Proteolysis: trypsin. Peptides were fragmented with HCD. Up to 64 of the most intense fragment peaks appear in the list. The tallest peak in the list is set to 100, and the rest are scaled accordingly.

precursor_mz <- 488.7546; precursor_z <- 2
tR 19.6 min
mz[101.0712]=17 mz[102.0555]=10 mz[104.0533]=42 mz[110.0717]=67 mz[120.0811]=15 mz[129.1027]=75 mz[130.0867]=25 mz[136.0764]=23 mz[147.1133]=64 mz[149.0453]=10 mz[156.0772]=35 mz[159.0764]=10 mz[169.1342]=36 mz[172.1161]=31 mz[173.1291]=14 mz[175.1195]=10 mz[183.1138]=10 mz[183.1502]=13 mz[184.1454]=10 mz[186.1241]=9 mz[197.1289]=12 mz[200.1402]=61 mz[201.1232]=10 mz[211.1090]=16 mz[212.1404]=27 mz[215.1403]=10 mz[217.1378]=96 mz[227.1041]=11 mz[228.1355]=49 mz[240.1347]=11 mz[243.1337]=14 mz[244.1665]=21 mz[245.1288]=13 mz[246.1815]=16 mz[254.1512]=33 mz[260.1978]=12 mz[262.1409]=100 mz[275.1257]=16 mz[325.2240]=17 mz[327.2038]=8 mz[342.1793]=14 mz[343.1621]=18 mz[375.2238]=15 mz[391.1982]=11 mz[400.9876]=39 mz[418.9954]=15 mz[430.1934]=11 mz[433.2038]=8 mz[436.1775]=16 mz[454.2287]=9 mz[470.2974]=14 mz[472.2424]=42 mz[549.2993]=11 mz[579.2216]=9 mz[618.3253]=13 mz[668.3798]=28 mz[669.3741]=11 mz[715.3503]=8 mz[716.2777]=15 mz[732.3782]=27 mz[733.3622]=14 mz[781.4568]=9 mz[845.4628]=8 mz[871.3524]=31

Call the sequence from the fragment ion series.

The precursor ion (m/z 488.7546, charge 2+) has a neutral mass of 975.495 Da.

y series, read from the C-terminus, beginning at water plus a proton (19.018):
y1 147.1133: +128.0955 = K
y2 244.1665: +97.0532 = P
y3 391.1982: +147.0317 = M(+15.99)
y5 618.3253: +227.1271 = a gap, perhaps A + R, or L/I + N, or Q + V
y6 732.3782: +114.0529 = N
y7 845.4628: +113.0846 = L/I
Last y -> MH+ (whole peptide): 131.04 = M

So far the sequence reads MLN<227.1271>M[Oxidation]PK, with masses in place of the unread parts. L = Leu or Ile.

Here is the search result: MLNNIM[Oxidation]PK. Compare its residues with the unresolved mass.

NI accounts for the 227.1271 gap (calc. 227.127).
Calculated mass 975.488 Da; observed 975.495 Da.

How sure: 0.99
Ions assigned:
217.1378: a2+
129.1027: y1-H2O+
147.1133: y1+
104.0533: Imm-M
732.3782: y6+
130.0867: y1-NH3+
244.1665: y2+
342.1793: int. LNN
618.3253: y5+
245.1288: b2+
391.1982: y3+
781.4568: y7-CH4SO+
327.2038: y3-CH4SO+
715.3503: y6-NH3+
845.4628: y7+